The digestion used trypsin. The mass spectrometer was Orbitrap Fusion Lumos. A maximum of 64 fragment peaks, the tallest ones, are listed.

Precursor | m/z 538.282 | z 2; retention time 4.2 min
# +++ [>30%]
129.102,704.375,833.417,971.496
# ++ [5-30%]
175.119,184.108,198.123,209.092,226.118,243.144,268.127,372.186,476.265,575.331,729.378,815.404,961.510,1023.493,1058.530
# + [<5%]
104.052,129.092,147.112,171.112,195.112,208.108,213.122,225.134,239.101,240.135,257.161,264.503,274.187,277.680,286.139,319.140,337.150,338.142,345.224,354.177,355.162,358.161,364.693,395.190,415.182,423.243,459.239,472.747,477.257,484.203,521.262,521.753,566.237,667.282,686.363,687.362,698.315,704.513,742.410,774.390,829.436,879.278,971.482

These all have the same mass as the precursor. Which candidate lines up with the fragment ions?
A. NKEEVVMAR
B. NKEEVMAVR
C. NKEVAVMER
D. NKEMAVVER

B. In terms of matched b and y ions, the counts are 8 for A, 10 for B, 6 for C and 6 for D.

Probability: 99%
Peak identities: 104.05 (imm(M)), 171.11 (AV internal), 175.12 (y1), 225.13 (b2-H2O), 226.12 (b2-NH3), 243.14 (b2), 257.16 (y2-NH3), 274.19 (y2), 345.22 (y3), 354.18 (b3-H2O), 355.16 (b3-NH3), 358.16 (EEV internal), 372.19 (b3), 459.24 (y4-NH3), 472.75 (y8-NH3^2), 476.27 (y4), 484.20 (b4-NH3), 575.33 (y5), 686.36 (y6-H2O), 704.38 (y6), 815.40 (y7-H2O), 833.42 (y7), 961.51 (y8)